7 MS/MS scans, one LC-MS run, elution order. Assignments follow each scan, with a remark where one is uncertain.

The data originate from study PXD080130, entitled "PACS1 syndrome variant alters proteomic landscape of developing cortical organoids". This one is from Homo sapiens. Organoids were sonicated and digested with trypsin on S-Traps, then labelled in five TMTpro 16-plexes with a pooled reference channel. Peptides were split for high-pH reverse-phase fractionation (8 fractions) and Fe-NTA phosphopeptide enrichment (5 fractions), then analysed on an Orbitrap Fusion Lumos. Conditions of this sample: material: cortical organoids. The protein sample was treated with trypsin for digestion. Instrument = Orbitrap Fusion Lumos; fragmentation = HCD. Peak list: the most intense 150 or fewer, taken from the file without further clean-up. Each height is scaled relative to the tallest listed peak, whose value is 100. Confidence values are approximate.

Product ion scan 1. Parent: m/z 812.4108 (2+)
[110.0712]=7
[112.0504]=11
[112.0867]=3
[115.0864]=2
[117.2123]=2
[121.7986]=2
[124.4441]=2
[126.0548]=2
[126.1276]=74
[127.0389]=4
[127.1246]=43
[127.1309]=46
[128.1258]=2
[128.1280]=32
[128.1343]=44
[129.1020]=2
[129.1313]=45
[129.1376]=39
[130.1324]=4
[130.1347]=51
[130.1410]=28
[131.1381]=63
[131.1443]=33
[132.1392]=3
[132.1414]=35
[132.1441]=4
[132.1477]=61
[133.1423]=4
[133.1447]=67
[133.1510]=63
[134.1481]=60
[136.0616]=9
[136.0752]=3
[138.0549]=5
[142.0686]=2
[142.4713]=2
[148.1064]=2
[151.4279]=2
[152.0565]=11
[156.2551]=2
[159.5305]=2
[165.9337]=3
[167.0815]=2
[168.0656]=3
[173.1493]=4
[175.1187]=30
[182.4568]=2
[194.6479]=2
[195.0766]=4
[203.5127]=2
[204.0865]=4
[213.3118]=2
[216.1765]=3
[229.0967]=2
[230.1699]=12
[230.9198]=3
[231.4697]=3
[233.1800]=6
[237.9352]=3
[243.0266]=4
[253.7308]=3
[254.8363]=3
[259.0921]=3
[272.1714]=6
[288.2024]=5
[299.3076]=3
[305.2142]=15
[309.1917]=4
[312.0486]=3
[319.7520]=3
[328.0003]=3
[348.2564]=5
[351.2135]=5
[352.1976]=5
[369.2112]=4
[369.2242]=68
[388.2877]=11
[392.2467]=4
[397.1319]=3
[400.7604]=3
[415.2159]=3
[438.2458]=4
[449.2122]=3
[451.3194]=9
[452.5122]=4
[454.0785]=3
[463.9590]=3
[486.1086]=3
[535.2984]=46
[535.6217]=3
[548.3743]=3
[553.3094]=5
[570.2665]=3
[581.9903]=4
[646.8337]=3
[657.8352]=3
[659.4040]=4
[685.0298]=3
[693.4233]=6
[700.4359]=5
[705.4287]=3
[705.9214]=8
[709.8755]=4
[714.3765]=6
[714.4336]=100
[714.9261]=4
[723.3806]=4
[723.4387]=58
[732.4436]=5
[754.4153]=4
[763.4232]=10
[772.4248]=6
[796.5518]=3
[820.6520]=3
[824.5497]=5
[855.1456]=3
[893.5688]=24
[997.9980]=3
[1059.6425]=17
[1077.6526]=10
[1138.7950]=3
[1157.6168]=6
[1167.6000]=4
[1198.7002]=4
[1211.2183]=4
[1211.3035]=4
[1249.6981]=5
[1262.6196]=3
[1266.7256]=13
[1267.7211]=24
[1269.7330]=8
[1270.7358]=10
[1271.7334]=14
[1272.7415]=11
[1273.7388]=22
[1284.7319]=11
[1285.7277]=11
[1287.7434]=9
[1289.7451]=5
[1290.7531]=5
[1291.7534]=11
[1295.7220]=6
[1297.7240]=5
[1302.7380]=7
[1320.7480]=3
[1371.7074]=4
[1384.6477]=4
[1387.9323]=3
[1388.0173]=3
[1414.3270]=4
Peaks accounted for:
  112.09 imm R-NH3
  126.13 reporter
  127.12 reporter
  127.13 reporter
  128.13 reporter
  128.13 reporter
  128.13 reporter
  129.13 reporter
  129.14 reporter
  130.13 reporter
  130.13 reporter
  130.14 reporter
  131.14 reporter
  131.14 reporter
  132.14 reporter
  132.14 reporter
  132.14 reporter
  132.15 reporter
  133.14 reporter
  133.14 reporter
  133.15 reporter
  134.15 reporter
  175.12 y1+
  272.17 y2+
  305.21 intact tag
  351.21 y3-H2O+
  352.20 y3-NH3+
  369.22 y3+
  392.25 b1+
  438.25 y4-H3PO4+
  535.30 y5-H3PO4+
  763.42 p-H3PO4++
  796.55 a2+
  824.55 b2+
  893.57 b3-H3PO4+
  1157.62 b5-H3PO4+
Putative peptide: [+304.2071]-SK[+304.2071]S[+79.9663]PS[+79.9663]PPR - confident
Molecular formula: C52[13C]14H114N14[15N]4O24P2
From protein: Apoptotic chromatin condensation inducer in the nucleus (ACIN1, Q9UKV3)

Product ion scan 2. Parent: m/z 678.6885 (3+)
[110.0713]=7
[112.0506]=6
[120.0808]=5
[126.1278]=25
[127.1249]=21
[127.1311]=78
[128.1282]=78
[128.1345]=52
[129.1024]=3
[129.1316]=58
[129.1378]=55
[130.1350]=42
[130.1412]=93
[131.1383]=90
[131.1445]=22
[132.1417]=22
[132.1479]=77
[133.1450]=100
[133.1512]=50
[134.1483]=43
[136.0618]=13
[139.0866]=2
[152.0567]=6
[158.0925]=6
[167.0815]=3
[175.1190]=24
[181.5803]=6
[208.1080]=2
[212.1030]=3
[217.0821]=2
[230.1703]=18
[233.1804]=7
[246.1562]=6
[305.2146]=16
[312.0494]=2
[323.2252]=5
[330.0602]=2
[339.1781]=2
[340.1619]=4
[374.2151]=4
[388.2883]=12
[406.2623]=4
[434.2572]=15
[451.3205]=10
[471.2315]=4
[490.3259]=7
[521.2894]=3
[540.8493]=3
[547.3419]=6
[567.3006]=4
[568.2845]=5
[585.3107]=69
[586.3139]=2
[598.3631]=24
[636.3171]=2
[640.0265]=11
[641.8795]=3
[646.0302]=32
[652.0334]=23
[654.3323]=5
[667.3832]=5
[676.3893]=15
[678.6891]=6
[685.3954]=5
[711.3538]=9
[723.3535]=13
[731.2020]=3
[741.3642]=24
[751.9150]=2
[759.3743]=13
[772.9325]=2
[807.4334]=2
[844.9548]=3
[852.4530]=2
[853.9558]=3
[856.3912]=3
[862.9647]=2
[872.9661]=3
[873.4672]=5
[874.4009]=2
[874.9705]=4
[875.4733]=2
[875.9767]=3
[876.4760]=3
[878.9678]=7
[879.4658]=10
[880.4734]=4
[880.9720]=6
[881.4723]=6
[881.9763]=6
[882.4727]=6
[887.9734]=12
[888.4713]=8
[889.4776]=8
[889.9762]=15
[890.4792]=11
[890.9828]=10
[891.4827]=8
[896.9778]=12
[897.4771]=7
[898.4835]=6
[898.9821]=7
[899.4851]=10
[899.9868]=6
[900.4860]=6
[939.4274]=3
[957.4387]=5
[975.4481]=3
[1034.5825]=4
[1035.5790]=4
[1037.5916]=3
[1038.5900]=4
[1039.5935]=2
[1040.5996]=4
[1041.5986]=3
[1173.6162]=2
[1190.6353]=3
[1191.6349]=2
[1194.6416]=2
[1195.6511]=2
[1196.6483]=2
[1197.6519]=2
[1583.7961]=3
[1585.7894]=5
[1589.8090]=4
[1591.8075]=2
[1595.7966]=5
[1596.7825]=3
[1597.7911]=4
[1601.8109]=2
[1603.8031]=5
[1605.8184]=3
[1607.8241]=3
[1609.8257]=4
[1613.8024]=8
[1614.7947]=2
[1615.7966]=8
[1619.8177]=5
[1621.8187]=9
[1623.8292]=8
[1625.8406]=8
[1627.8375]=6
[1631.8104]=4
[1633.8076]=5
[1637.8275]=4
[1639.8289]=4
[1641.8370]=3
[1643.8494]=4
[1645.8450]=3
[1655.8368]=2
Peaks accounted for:
  126.13 reporter
  127.12 reporter
  127.13 reporter
  128.13 reporter
  128.13 reporter
  129.13 reporter
  129.14 reporter
  130.14 reporter
  130.14 reporter
  131.14 reporter
  131.14 reporter
  132.14 reporter
  132.15 reporter
  133.15 reporter
  133.15 reporter
  134.15 reporter
  158.09 y1-NH3+
  175.12 y1+
  246.16 y2+
  305.21 intact tag
  340.16 internal PNQ
  374.22 y3+
  406.26 a1+
  434.26 b1+
  471.23 y4-NH3+
  490.33 b3++
  540.85 b4++
  547.34 b2+
  568.28 y5-NH3+
  585.31 y5+
  586.31 y5+ iso1
  598.36 b5++
  641.88 b6++
  646.03 p-H3PO4+++
  654.33 y6-H3PO4+
  676.39 b7-H3PO4++
  678.69 p+++
  741.36 y7-H3PO4+
  751.92 y11-H3PO4++
  856.39 y8-H3PO4+
  957.44 y9-H3PO4+
Putative peptide: [+304.2071]-ELK[+304.2071]TDSS[+79.9663]PNQAR - confident
Molecular formula: C70[13C]14H143N20[15N]4O31P
From protein: Polypyrimidine tract-binding protein 1 (PTBP1, P26599)

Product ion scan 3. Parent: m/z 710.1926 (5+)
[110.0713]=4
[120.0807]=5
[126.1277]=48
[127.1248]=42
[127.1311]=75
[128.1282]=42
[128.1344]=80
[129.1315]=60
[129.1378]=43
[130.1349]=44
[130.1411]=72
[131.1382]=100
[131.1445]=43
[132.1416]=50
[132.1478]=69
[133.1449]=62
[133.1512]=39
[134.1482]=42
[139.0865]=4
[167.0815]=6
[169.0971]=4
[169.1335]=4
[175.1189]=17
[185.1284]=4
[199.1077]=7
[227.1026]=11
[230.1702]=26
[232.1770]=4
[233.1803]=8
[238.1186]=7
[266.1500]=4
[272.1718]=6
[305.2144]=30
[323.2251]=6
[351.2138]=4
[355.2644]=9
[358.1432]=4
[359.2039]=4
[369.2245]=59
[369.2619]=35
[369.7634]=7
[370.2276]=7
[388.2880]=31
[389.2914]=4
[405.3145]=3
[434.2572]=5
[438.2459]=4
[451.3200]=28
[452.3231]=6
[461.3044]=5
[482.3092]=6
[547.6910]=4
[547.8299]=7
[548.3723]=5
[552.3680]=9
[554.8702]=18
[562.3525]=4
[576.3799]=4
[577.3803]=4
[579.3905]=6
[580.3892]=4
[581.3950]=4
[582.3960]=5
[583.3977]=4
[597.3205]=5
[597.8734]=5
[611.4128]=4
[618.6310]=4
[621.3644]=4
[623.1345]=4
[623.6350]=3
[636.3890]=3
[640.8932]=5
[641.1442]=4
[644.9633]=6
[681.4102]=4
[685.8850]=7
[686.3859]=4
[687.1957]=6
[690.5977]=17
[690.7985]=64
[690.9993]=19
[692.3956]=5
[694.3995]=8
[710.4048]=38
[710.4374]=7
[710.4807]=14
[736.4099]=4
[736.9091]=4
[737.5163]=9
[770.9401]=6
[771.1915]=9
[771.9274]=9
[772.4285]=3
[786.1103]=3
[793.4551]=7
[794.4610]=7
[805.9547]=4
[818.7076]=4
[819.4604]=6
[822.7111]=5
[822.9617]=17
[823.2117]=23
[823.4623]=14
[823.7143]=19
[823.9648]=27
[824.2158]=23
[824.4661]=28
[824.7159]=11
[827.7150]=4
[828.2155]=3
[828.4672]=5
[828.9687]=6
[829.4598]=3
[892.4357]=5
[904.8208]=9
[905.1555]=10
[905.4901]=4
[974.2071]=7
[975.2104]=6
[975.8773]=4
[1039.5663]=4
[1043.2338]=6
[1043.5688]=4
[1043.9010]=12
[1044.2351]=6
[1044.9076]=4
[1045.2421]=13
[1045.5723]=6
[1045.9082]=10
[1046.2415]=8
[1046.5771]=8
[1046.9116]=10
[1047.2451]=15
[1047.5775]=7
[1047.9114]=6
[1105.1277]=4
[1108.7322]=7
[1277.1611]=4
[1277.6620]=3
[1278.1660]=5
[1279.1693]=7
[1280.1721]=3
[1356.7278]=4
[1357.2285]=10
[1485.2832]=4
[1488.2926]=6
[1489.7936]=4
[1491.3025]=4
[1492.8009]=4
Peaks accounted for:
  120.08 imm F
  126.13 reporter
  127.12 reporter
  127.13 reporter
  128.13 reporter
  128.13 reporter
  129.13 reporter
  129.14 reporter
  130.13 reporter
  130.14 reporter
  131.14 reporter
  131.14 reporter
  132.14 reporter
  132.15 reporter
  133.14 reporter
  133.15 reporter
  134.15 reporter
  175.12 y1+
  272.17 y2+
  305.21 intact tag
  351.21 y3-H2O+
  358.14 internal PEM
  369.22 y3+
  369.26 b1++
  369.76 b1++ iso1
  370.23 y3+ iso1
  438.25 y4-H3PO4+
  482.31 b3++
  547.83 b4++
  621.36 b5++
  685.89 b6++
  686.39 b6++ iso1
  690.60 p-H3PO4^5
  690.80 p-H3PO4^5 iso1
  691.00 p-H3PO4^5 iso2
  736.41 b7++
  736.91 b7++ iso1
  737.52 b1+
  771.93 b8++
  772.43 b8++ iso1
  819.46 b9-H2O++
  828.47 b9++
  828.97 b9++ iso1
  1356.73 y19-H3PO4++
  1357.23 y19-H3PO4++ iso1
Putative peptide: [+304.2071]-K[+304.2071]PEMFETAIK[+304.2071]ESTSSK[+304.2071]S[+79.9663]PPR - probable; else [+304.2071]-K[+304.2071]PEMFETAIK[+304.2071]ES[+79.9663]TSSK[+304.2071]SPPR - unlikely
Molecular formula: C129[13C]28H261N30[15N]8O48PS
From protein: General transcription factor II-I (GTF2I, P78347)

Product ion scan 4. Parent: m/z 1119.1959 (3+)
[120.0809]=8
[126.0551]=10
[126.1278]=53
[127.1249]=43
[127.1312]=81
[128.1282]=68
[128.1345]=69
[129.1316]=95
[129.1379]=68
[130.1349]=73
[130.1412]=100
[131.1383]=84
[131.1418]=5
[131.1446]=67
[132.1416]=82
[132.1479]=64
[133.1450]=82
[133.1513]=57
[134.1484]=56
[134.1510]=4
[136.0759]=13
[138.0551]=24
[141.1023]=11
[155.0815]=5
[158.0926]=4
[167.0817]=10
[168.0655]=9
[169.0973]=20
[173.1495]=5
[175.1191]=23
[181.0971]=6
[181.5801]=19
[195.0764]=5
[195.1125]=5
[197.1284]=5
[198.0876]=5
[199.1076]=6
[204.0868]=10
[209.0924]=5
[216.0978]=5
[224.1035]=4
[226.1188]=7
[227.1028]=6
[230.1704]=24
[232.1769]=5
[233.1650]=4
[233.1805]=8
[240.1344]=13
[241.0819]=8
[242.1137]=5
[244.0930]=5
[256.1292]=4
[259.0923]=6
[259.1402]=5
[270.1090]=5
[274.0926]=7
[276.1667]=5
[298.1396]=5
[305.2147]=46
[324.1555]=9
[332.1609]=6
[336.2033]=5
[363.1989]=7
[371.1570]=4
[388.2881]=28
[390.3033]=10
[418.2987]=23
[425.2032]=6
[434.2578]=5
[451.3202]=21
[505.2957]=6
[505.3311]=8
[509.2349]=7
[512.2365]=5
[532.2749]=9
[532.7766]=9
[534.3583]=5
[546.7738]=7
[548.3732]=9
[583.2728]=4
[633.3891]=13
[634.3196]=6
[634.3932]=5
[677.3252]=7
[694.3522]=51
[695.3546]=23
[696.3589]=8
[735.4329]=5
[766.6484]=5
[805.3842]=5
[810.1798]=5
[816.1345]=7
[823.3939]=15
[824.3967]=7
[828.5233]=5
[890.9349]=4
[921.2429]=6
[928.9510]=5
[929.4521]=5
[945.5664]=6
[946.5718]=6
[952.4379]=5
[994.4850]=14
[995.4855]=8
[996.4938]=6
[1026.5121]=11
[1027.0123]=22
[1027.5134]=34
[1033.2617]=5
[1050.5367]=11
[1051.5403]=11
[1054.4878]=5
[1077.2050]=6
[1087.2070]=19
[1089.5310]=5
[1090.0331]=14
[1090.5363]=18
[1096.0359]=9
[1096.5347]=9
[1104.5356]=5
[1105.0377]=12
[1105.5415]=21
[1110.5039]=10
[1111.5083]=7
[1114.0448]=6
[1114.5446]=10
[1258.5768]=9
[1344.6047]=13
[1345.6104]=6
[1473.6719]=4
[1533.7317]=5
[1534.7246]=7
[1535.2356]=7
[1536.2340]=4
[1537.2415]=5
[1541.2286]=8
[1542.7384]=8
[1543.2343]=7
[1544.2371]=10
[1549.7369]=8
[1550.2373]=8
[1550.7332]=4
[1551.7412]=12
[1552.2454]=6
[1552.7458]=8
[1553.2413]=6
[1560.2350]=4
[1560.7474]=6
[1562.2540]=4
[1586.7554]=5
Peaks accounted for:
  120.08 imm F
  126.13 reporter
  127.12 reporter
  127.13 reporter
  128.13 reporter
  128.13 reporter
  129.13 reporter
  129.14 reporter
  130.13 reporter
  130.14 reporter
  131.14 reporter
  131.14 reporter
  131.14 reporter
  132.14 reporter
  132.15 reporter
  133.15 reporter
  133.15 reporter
  134.15 reporter
  134.15 reporter
  136.08 imm Y
  158.09 y1-NH3+
  175.12 y1+
  259.14 y2-NH3+
  276.17 y2+
  298.14 internal EPA
  305.21 intact tag
  332.16 internal PAY
  363.20 y3+
  390.30 a1+
  418.30 b1+
  505.33 b2+
  509.23 y4-NH3+
  633.39 b3+
  634.39 b3+ iso1
  677.33 y6-NH3+
  694.35 y6+
  695.35 y6+ iso1
  696.36 y6+ iso2
  805.38 y7-H2O+
  823.39 y7+
  824.40 y7+ iso1
  952.44 y8+
  1026.51 y18++
  1027.01 y18++ iso1
  1027.51 y18++ iso2
  1050.54 b7+
  1051.54 b7+ iso1
  1104.54 y20-H3PO4++
  1105.04 y20-H3PO4++ iso1
  1105.54 y20-H3PO4++ iso2
  1110.50 y10+
  1111.51 y10+ iso1
  1114.54 b17-H2O++
  1258.58 b20-NH3++
  1344.60 y12+
  1345.61 y12+ iso1
Putative peptide: [+304.2071]-LSQSSQDSS[+79.9663]PVRNLQSFGTEEPAYSTR - likely; else [+304.2071]-LSQSSQDS[+79.9663]SPVRNLQSFGTEEPAYSTR - unlikely
From protein: Histone acetyltransferase KAT7 (KAT7, O95251)

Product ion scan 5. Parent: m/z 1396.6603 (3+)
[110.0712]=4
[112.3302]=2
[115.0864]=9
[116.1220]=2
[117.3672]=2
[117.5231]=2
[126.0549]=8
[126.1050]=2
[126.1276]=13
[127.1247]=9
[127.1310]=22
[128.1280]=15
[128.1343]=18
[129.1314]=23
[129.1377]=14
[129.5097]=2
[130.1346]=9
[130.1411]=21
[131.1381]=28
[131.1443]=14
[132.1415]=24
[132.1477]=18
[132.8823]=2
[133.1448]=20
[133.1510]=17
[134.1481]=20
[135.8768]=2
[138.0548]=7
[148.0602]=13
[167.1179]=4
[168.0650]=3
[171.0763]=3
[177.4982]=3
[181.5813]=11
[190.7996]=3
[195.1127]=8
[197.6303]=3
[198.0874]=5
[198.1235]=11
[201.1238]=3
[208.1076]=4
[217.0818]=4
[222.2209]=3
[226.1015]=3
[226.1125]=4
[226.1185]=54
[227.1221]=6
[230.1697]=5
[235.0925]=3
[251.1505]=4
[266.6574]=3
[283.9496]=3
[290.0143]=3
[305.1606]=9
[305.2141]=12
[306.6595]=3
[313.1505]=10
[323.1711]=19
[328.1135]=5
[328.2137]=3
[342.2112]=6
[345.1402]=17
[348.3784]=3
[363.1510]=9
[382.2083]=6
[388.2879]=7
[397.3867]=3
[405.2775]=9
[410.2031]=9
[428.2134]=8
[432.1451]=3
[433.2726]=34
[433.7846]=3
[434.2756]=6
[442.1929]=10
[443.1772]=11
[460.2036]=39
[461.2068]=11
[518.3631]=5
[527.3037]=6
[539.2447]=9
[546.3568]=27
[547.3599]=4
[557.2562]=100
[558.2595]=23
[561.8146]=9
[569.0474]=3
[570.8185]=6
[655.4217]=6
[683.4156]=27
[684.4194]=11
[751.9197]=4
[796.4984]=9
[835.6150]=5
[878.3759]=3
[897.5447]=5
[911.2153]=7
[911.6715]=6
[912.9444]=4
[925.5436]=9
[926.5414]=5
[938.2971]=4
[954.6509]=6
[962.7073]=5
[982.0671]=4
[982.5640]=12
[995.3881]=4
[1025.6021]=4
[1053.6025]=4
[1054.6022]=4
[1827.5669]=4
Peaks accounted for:
  110.07 imm H
  126.13 reporter
  127.12 reporter
  127.13 reporter
  128.13 reporter
  128.13 reporter
  129.13 reporter
  129.14 reporter
  130.13 reporter
  130.14 reporter
  131.14 reporter
  131.14 reporter
  132.14 reporter
  132.15 reporter
  133.14 reporter
  133.15 reporter
  134.15 reporter
  148.06 y1+
  167.12 internal PP-CO
  195.11 internal PP
  198.12 internal QP-CO
  201.12 internal SL
  217.08 y2-H2O+
  226.12 internal QP
  227.12 internal QP iso1
  235.09 y2+
  251.15 internal LH
  305.21 intact tag
  313.15 internal PQS
  323.17 internal QPP
  342.21 b3++
  345.14 y3-H2O+
  363.15 y3+
  405.28 a1+
  410.20 internal PPQS
  433.27 b1+
  434.28 b1+ iso1
  442.19 y4-H2O+
  443.18 y4-NH3+
  460.20 y4+
  461.21 y4+ iso1
  518.36 a2+
  527.30 b7++
  539.24 y5-H2O+
  546.36 b2+
  547.36 b2+ iso1
  557.26 y5+
  558.26 y5+ iso1
  561.81 b8-H2O++
  570.82 b8++
  655.42 a3+
  683.42 b3+
  684.42 b3+ iso1
  796.50 b4+
  897.54 a5+
  925.54 b5+
  926.54 b5+ iso1
  982.56 b6+
  1025.60 a7+
  1053.60 b7+
  1054.60 b7+ iso1
Putative peptide: [+304.2071]-QLHLEGASLELSDDDTESK[+304.2071]TSDVNET[+79.9663]QPPQSE - unlikely; else [+304.2071]-QLHLEGASLELSDDDTESK[+304.2071]TS[+79.9663]DVNETQPPQSE - unlikely; else [+304.2071]-QLHLEGAS[+79.9663]LELSDDDTESK[+304.2071]TSDVNETQPPQSE - unlikely; else [+304.2071]-QLHLEGASLELSDDDTES[+79.9663]K[+304.2071]TSDVNETQPPQSE - unlikely

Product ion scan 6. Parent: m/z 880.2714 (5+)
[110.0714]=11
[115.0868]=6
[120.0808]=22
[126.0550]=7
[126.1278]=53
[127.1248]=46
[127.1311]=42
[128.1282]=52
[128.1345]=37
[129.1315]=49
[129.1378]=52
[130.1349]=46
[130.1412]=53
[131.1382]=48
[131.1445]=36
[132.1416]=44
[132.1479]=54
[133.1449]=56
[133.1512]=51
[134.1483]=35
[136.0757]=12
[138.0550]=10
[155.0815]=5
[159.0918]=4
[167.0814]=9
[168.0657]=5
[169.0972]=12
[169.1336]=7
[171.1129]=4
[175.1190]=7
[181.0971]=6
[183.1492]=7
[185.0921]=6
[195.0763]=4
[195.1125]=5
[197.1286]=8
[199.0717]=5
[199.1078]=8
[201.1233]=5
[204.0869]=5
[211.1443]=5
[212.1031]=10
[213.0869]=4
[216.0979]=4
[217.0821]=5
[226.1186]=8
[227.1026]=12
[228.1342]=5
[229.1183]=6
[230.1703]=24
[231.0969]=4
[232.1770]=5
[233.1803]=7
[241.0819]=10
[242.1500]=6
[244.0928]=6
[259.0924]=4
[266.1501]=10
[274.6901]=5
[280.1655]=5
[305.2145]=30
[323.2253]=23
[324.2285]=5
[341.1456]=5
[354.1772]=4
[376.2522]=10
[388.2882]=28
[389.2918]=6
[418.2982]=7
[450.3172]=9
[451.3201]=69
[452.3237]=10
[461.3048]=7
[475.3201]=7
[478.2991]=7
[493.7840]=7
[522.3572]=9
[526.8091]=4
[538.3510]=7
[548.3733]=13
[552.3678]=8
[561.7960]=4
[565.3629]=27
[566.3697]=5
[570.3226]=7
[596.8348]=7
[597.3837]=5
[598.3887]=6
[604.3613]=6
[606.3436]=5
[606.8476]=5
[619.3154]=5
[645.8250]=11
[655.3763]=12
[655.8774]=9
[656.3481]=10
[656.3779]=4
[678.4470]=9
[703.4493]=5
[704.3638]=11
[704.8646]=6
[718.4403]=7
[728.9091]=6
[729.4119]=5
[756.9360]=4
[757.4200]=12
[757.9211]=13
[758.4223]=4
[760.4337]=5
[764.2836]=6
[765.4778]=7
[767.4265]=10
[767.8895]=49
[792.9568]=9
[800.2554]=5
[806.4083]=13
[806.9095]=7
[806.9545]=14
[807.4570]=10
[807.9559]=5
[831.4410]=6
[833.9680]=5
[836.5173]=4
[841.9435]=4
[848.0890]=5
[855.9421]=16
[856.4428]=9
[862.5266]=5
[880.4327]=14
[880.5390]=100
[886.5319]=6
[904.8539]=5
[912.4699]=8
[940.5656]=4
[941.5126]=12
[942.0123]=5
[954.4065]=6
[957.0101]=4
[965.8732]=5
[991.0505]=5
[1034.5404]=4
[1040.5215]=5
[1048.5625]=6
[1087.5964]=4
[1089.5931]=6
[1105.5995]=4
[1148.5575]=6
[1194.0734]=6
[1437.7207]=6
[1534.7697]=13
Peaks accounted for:
  110.07 imm H
  120.08 imm F
  126.13 reporter
  127.12 reporter
  127.13 reporter
  128.13 reporter
  128.13 reporter
  129.13 reporter
  129.14 reporter
  130.13 reporter
  130.14 reporter
  131.14 reporter
  131.14 reporter
  132.14 reporter
  132.15 reporter
  133.14 reporter
  133.15 reporter
  134.15 reporter
  305.21 intact tag
  418.30 b1+
  451.32 y1+
  452.32 y1+ iso1
  526.81 b7-H3PO4++
  565.36 y2+
  566.37 y2+ iso1
  570.32 b8-H3PO4++
  619.32 b8++
  645.83 b9-H2O++
  655.38 b10-H3PO4++
  655.88 b10-H3PO4++ iso1
  656.38 b10-H3PO4++ iso2
  678.45 y3+
  704.36 b10++
  704.86 b10++ iso1
  728.91 b11-H3PO4++
  729.41 b11-H3PO4++ iso1
  757.42 b12-H3PO4++
  757.92 b12-H3PO4++ iso1
  758.42 b12-H3PO4++ iso2
  765.48 y4+
  806.41 b12++
  806.91 b12++ iso1
  806.95 b13-H3PO4++
  807.46 b13-H3PO4++ iso1
  807.96 b13-H3PO4++ iso2
  836.52 y5+
  855.94 b13++
  856.44 b13++ iso1
  912.47 b5+
Putative peptide: [+304.2071]-ILS[+79.9663]DVTHSAVFGVPAS[+79.9663]K[+304.2071]STQLLQAAAAEASLNK[+304.2071] - unlikely; else [+304.2071]-ILS[+79.9663]DVTHSAVFGVPASK[+304.2071]S[+79.9663]TQLLQAAAAEASLNK[+304.2071] - unlikely; else [+304.2071]-ILS[+79.9663]DVTHSAVFGVPASK[+304.2071]ST[+79.9663]QLLQAAAAEASLNK[+304.2071] - unlikely; else [+304.2071]-ILSDVT[+79.9663]HSAVFGVPAS[+79.9663]K[+304.2071]STQLLQAAAAEASLNK[+304.2071] - unlikely

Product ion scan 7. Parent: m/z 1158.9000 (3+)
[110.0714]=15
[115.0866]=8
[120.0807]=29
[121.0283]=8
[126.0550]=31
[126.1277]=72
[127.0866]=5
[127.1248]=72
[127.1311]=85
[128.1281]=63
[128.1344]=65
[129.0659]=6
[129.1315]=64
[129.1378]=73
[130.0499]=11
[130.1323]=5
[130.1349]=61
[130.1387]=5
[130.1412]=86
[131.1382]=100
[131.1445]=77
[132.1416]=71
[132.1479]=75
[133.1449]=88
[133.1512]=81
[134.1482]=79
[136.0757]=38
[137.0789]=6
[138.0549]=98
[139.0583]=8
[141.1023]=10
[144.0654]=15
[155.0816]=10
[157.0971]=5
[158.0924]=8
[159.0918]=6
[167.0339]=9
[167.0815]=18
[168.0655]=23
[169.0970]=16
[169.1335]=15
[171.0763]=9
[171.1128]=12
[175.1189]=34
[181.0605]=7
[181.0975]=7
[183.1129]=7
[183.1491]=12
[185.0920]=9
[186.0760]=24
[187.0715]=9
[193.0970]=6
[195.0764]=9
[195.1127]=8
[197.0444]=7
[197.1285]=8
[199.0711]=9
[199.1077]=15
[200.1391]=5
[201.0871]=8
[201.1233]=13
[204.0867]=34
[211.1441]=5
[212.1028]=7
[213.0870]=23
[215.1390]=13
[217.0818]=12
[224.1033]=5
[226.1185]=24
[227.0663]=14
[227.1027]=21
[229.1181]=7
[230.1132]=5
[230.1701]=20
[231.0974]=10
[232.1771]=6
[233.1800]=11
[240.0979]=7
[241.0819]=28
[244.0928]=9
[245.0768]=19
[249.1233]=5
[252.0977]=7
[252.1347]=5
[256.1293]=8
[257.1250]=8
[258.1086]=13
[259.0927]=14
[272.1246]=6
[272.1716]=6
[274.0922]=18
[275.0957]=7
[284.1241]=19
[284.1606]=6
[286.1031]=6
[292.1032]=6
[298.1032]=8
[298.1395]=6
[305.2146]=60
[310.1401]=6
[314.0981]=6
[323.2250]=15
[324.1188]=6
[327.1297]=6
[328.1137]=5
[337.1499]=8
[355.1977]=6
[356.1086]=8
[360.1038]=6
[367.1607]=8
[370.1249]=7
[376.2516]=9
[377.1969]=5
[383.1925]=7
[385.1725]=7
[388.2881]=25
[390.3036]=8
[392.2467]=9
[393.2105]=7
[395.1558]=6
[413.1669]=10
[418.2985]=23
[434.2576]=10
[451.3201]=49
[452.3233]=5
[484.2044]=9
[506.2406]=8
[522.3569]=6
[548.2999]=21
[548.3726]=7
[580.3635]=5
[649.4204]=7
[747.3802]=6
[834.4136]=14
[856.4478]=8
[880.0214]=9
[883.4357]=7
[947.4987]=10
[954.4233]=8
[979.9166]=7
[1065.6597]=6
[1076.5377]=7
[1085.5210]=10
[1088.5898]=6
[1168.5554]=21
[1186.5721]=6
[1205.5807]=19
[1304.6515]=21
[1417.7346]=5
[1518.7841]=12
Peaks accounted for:
  126.13 reporter
  127.12 reporter
  127.13 reporter
  128.13 reporter
  128.13 reporter
  129.13 reporter
  129.14 reporter
  130.13 reporter
  130.13 reporter
  130.14 reporter
  130.14 reporter
  131.14 reporter
  131.14 reporter
  132.14 reporter
  132.15 reporter
  133.14 reporter
  133.15 reporter
  134.15 reporter
  158.09 y1-NH3+
  175.12 y1+
  305.21 intact tag
  377.20 y3+
  392.25 b1+
  506.24 y4+
  548.30 b3-H3PO4+
  747.38 y6+
  834.41 y7+
  947.50 y8+
  954.42 b7-H2O+
  1076.54 y9+
  1085.52 b8+
  1088.59 b9-H3PO4+
  1168.56 b9-H2O+
  1186.57 b9+
  1205.58 y10+
  1304.65 y11+
  1417.73 y12+
  1518.78 y13+
Putative peptide: [+304.2071]-SSS[+79.9663]PASALTPEGEATSVTLVEELSLQEAMR - likely; else [+304.2071]-SS[+79.9663]SPASALTPEGEATSVTLVEELSLQEAMR - unlikely; else [+304.2071]-SSSPAS[+79.9663]ALTPEGEATSVTLVEELSLQEAMR - unlikely
From protein: Sal-like protein 2 (SALL2, Q9Y467)